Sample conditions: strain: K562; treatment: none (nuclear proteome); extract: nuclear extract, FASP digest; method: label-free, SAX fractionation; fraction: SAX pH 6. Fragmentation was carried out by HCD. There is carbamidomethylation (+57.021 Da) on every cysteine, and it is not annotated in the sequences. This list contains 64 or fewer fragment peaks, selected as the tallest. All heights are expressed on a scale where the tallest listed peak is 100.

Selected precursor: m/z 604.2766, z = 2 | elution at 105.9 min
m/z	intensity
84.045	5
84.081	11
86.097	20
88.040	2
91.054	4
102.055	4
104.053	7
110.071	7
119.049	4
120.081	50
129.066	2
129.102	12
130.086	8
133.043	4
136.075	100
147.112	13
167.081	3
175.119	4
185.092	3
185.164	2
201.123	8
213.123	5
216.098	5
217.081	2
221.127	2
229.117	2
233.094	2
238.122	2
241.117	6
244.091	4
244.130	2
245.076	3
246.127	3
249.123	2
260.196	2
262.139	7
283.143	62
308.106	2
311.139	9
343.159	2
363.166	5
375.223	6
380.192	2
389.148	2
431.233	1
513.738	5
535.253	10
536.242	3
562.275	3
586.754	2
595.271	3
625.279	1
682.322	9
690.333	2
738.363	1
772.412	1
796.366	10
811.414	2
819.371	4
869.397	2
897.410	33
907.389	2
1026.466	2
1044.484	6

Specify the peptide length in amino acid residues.
A total of 9 residues.

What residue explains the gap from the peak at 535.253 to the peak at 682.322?
Between the peaks lies a gap of 147.069, matching phenylalanine (F), for which the residue mass is 147.068.

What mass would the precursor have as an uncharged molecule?
The value is 1206.539 Da, the product of (m/z − 1.00728) and 2.

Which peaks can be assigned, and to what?
147.112 y1, 262.139 y2, 375.223 y3, 535.253 y4, 682.322 y5, 796.366 y6, 897.410 y7, 1044.484 y8, 311.139 b2, 129.102 y1-H2O, 130.086 y1-NH3, 244.130 y2-H2O, 1026.466 y8-H2O, 513.738 y8-H2O 2+, 283.143 a2, 595.271 precursor-H2O 2+, 201.123 LD-CO internal, 216.098 TN internal, 221.127 FT-CO internal, 229.117 LD internal, 249.123 FT internal, 308.106 FC internal, 363.166 FTN internal, 389.148 CLD internal, 84.081 imm. K-NH3, 86.097 imm. L/I, 88.040 imm. D, 120.081 imm. F, 133.043 imm. C(cam), 136.075 imm. Y

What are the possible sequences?
YFTNFCLDK [secure, 99%]

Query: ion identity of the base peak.
You are looking at imm. Y at m/z 136.075, which corresponds to the immonium ion of tyrosine.